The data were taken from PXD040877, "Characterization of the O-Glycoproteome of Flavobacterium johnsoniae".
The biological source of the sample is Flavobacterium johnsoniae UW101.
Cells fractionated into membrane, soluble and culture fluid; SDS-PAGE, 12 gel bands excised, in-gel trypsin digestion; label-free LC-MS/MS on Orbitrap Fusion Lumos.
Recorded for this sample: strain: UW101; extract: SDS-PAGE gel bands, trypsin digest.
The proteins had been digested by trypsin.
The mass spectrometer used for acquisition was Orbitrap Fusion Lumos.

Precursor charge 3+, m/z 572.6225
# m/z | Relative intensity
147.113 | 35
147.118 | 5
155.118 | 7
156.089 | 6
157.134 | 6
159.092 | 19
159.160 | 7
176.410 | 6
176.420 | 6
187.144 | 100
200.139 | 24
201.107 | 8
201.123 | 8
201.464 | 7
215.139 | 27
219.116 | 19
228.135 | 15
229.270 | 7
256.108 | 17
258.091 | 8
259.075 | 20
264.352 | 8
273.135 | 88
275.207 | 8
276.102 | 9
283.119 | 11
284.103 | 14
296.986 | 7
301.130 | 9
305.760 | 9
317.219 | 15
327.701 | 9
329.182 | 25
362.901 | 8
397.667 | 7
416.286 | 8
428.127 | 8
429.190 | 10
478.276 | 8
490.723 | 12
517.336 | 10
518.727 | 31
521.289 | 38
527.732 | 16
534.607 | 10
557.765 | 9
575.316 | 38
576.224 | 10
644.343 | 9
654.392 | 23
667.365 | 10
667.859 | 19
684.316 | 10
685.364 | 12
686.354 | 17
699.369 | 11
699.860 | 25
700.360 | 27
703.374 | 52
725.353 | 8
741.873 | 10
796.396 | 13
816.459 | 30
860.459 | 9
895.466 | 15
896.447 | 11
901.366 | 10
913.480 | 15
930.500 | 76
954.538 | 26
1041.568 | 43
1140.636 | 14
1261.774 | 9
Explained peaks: y1 (147.113), y3 (317.219), y4 (416.286), y5 (517.336), y6 (654.392), y6 2+ (327.701), y10 (954.538), y11 (1041.568), y11 2+ (521.289), y12 (1140.636), y13 2+ (644.343), y15 3+ (534.607), b2 (301.130), b3 (429.190), b4 (576.224), y14-H2O 2+ (699.369), y14-NH3 2+ (699.860), b2-H2O (283.119), b2-NH3 (284.103), a2 (273.135), imm W (159.092), y14-NH3 2+ M+1 (700.360)
Possible peptides: {"NWQM[+15.9949]VSGGSVHTVAVK": 0.99}
Calculated monoisotopic mass: 1714.8461 Da | Cleavages seen: 11 of 15 | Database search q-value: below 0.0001
Further peaks fit a co-eluting peptide: TLNLQSNNIK [z=2] - b2 (215.139), b3 (329.182), y5 (575.316), y6 (703.374), y7 (816.459), y8 (930.500)